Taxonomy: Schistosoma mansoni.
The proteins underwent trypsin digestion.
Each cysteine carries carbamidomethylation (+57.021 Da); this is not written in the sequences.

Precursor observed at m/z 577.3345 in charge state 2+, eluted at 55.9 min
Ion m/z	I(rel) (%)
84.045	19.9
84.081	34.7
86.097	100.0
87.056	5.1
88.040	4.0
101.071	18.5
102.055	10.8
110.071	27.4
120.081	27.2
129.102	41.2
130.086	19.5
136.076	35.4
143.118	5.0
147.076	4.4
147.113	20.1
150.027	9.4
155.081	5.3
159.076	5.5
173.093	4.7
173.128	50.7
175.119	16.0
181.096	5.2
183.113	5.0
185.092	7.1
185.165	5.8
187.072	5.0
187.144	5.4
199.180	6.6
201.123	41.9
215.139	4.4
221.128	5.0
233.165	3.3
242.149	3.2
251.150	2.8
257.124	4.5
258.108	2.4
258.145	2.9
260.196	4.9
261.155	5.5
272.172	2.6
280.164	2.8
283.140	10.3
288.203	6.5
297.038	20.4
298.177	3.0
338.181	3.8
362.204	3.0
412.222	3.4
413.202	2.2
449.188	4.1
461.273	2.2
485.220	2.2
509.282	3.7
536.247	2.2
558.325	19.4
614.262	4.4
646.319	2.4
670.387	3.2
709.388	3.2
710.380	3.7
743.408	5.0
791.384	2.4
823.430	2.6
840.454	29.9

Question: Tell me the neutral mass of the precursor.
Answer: The neutral mass is 1152.654 Da, from (m/z − 1.00728) × 2.

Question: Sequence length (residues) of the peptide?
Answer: 11 amino acid residues.

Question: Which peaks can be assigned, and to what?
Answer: 86.097 is imm. L/I, 173.128 is a2, 201.123 is b2, 129.102 is y1-H2O, 84.081 is imm. K-NH3, 840.454 is y8, 147.113 is y1, 84.045 is imm. Q-NH3, 130.086 is y1-NH3, 558.325 is y5, 101.071 is imm. Q, 283.140 is int. PGQ, 185.092 is int. PS, 261.155 is y2, 155.081 is int. PG, 87.056 is imm. N, 183.113 is b2-H2O, 743.408 is y7, 412.222 is y8-NH3++, 298.177 is int. PSL, 280.164 is int. PSL-H2O, 823.430 is y8-NH3, 461.273 is y4

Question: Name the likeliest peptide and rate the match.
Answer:
1) TVIPGQPSLNK 0.99

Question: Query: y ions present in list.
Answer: y1, y2, y4, y5, y7 and y8.

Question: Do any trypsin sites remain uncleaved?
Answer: Missed cleavages: none.

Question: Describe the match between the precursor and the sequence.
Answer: Taking 577.3324 as the calculated m/z, the error equals +3.6 ppm.